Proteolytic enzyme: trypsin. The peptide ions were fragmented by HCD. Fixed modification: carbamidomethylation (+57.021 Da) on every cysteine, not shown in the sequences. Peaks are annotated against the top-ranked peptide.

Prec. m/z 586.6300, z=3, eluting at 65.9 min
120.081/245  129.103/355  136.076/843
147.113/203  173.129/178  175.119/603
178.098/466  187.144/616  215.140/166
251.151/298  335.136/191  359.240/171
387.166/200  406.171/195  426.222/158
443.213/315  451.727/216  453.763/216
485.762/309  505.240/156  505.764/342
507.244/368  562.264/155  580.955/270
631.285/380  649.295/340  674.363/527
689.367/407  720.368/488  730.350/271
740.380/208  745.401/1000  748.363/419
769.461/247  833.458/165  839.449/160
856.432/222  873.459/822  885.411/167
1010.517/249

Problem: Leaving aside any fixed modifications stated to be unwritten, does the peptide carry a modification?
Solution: Yes; acetylation on the N-terminus.

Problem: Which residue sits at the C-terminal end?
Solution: R, arginine.

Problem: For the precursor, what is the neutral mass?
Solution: The value is 1756.868 Da, the product of (m/z − 1.00728) and 3.

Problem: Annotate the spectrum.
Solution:
- 175.119: y1 +R
- 359.240: y3 +AI
- 674.363: y5 +WE
- 745.401: y6 +A
- 873.459: y7 +Q
- 1010.517: y8 +H
- 505.764: y8++
- 885.411: b8
- 443.213: b8++
- 507.244: b9++ +Q
- 856.432: y7-NH3
- 730.350: b7-H2O
- 580.955: prec-NH3+++
- 387.166: int AWE
- 136.076: imm. Y

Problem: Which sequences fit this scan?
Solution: (+42.01)-YEAVGSVHQAWEAIR
Est. probability: 0.90
Also possible: none found

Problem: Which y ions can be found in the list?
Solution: y1, y3, y5, y6, y7 and y8.

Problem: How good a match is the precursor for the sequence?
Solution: Since the calculated m/z is 586.6250, the error works out to +8.5 ppm.